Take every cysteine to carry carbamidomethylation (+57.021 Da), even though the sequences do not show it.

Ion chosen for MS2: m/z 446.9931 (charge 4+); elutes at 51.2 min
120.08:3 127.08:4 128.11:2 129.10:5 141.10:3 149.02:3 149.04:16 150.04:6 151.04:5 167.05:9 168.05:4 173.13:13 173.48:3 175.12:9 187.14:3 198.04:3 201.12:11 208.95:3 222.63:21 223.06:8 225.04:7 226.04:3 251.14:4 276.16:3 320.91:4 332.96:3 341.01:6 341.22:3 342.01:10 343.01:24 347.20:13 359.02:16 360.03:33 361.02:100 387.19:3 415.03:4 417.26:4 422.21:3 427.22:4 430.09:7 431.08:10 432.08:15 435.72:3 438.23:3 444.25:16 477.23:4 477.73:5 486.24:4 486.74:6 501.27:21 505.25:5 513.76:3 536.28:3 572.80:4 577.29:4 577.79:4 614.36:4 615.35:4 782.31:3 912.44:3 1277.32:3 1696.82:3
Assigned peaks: 175.12: y1 +R, 276.16: y2 +T, 347.20: y3 +A, 444.25: y4 +P, 222.63: y4^2, 501.27: y5 +G, 251.14: y5^2, 614.36: y6 +L, 387.19: b3 +TRE, 435.72: b7^2, 486.24: b8^2 +T, 427.22: y4-NH3, 477.23: b8-H2O^2, 577.29: b10-H2O^2, 577.79: b10-H2O^2 isotope
Matches: {"TREPKEETVTLGPATR": 0.90}
Mods: none | Elemental formula: C75H129N23O27 | Share of listed intensity explained: 22% | Cleavages seen: 9 of 15 | Order not shown by the fragments: T1-E3, P4-E7, V9-T10

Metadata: Conditions of this sample: organism: Nicotiana benthamiana. The sample was digested using trypsin. Instrument: Orbitrap Exploris 480, HCD.